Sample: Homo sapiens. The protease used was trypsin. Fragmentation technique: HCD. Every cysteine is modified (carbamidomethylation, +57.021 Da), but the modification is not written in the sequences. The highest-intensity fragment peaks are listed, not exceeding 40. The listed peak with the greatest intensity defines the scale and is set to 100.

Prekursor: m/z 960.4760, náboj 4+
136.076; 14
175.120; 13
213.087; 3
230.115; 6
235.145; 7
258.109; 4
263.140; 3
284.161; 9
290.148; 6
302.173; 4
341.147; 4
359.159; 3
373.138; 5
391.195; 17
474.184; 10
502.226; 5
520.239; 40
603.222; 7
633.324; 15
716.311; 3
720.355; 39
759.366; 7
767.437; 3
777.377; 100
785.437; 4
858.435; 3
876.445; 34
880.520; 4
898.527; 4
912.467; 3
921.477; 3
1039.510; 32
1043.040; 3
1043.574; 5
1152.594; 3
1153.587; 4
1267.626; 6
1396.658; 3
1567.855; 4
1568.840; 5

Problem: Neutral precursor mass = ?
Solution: Result 3837.875 Da; calc: (m/z − 1.00728) × 4.

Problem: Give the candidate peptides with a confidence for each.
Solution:
#1 TSILEQLLYGNHVVGSEMIETQEDIYVGSIETDR [secure]

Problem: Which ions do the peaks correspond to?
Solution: immonium Y (136.076), y1 (175.120), TQ internal (230.115), YV-CO internal (235.145), EQ internal (258.109), YV internal (263.140), b3-H2O (284.161), y2 (290.148), b3 (302.173), ETQ-H2O internal (341.147), ETQ internal (359.159), QED internal (373.138), y3 (391.195), TQED internal (474.184), y4-H2O (502.226), y4 (520.239), y5 (633.324), y6 (720.355), y7-H2O (759.366), b7-H2O (767.437), y7 (777.377), b7 (785.437), y8-H2O (858.435), y8 (876.445), b8-H2O (880.520), b8 (898.527), b17-NH3++ (912.467), y9 (1039.510), b19++ (1043.040), b9-H2O (1043.574), y10 (1152.594), y11 (1267.626), y12 (1396.658), b14 (1567.855)

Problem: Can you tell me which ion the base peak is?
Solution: The identity of the m/z 777.377 peak is y7: the last 7 residues (GSIETDR), charge 1+.